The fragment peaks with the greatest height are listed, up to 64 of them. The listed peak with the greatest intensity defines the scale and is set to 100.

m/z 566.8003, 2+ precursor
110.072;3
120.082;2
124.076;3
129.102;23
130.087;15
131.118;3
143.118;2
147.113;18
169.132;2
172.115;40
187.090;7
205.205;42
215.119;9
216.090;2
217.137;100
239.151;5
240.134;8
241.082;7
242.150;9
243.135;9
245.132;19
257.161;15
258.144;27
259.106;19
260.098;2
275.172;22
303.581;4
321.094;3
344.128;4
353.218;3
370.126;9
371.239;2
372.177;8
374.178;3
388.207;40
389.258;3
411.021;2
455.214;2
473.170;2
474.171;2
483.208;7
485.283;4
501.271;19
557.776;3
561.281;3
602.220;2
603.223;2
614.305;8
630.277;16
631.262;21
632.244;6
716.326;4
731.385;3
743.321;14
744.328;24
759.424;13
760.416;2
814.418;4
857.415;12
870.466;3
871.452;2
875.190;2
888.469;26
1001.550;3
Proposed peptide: MLEEEILQK (confidence 0.99)
Elemental formula: C49H85N11O17S | Theoretical neutral mass: 1131.5846 Da | Explained intensity: 42% | Bonds covered: 5 of 8 | Species: Pyrococcus furiosus | Observed mass: 1131.586 Da | Residues the ladder does not order: E4-L7
Fragment ions: 129.102 is y1-H2O, 130.087 is y1-NH3, 147.113 is y1, 217.137 is a2, 245.132 is b2, 257.161 is y2-H2O, 258.144 is y2-NH3, 275.172 is y2, 372.177 is internal LEE, 374.178 is b3, 759.424 is y6, 870.466 is y7-H2O, 888.469 is y7, 1001.550 is y8

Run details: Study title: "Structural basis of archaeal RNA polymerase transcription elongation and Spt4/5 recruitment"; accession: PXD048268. The sample was prepared from Pyrococcus furiosus. Conditions of this sample: strain: HisOnly; material: His-tag affinity eluate from cell lysate; genotype: plasmid expressing 6xHis-tag only; treatment: pulldown bait: His-tag only (control); time: 12 hours growth; medium: half-strength SME with yeast extract, peptone, pyruvate; setting: 95 °C, anaerobic. Protein cleavage by trypsin. Spectra were acquired on Q Exactive HF.